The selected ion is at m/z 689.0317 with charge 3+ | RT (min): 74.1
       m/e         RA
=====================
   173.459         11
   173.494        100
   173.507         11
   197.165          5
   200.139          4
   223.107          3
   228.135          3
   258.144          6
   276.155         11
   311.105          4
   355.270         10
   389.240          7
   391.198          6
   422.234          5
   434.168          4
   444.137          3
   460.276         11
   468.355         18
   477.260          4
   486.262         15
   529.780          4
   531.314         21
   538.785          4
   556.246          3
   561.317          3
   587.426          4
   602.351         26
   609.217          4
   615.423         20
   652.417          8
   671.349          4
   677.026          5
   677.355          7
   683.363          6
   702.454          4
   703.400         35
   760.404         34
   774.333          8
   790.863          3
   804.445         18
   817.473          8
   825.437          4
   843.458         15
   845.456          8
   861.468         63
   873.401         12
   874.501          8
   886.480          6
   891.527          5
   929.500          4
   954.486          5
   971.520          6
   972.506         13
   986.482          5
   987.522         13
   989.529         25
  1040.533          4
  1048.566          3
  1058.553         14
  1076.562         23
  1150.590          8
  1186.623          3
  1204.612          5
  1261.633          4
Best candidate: KLLLFSDGN(+0.98)SQGTTAAAIEK
Certainty: speculative, 35%
Neutral mass: 2064.073 Da
Peak assignments: y2 at 276.16, y3 at 389.24, y4 at 460.28, y5 at 531.31, y6 at 602.35, y7 at 703.40, y8 at 804.45, y9 at 861.47, b3 at 355.27, b4 at 468.36, b5 at 615.42, b6 at 702.45, b8 at 874.50, b9 at 989.53, b10 at 1076.56, b10^2 at 538.79, b11 at 1204.61, b12 at 1261.63, y2-H2O at 258.14, y9-H2O at 843.46, y9-H2O^2 at 422.23, y16-NH3^2 at 790.86, b9-H2O at 971.52, b9-NH3 at 972.51, b9-H2O^2 at 486.26, b10-H2O at 1058.55, b10-H2O^2 at 529.78, a5 at 587.43, a10 at 1048.57, parent-NH3^3 at 683.36

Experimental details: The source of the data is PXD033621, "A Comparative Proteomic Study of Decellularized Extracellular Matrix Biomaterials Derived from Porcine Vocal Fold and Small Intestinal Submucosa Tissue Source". Taxon: Sus scrofa. Recorded for this sample: material: small intestinal submucosa; treatment: decellularized (commercial). Enzymatic digestion was performed using trypsin. Recorded on Orbitrap Fusion.